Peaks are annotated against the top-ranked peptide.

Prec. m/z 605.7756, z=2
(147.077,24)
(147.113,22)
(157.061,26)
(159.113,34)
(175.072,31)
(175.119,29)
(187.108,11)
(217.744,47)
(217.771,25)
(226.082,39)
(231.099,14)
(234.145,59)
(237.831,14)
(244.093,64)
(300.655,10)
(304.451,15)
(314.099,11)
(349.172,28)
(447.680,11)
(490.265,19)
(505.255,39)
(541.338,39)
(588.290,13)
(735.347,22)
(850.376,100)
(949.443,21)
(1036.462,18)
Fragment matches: 147.113: y1+, 234.145: y2+, 349.172: y3+, 505.255: y5+, 735.347: y7+, 850.376: y8+, 949.443: y9+, 1036.462: y10+, 175.072: b2+, 588.290: y6-H2O+, 157.061: b2-H2O+, 244.093: b3-H2O+, 147.077: a2+, 159.113: int SV-CO, 187.108: int SV, 231.099: int ET
Proposed peptides:
1. SSSVDETGVDSK | 0.99
Monoisotopic mass: 1209.5361 Da
Precursor mass error: +0.5 ppm
Bonds covered: 8 of 11
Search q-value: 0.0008
Order taken from the database: E6-T7, G8-V9

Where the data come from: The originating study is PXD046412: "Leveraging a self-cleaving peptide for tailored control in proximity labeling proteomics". Species: Homo sapiens. The study tests a T2A self-cleaving peptide and a non-cleavable mutant as matched controls for TurboID proximity labeling, so that the protein of interest is present in both experimental and control setups. It is applied to find interactors of the glucocorticoid receptor and the SARS-CoV-2 nucleocapsid and NSP7 proteins in doxycycline-inducible human cells. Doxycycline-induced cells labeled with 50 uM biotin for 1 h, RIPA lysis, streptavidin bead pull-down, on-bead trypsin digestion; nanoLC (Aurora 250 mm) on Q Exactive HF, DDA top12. The sample: material: cells; extract: streptavidin pull-down of biotinylated proteins. Proteins were cut into peptides with trypsin. Recorded on Q Exactive HF. Fragment m/z values are singly charged equivalents where a charge could be assigned, and as recorded otherwise.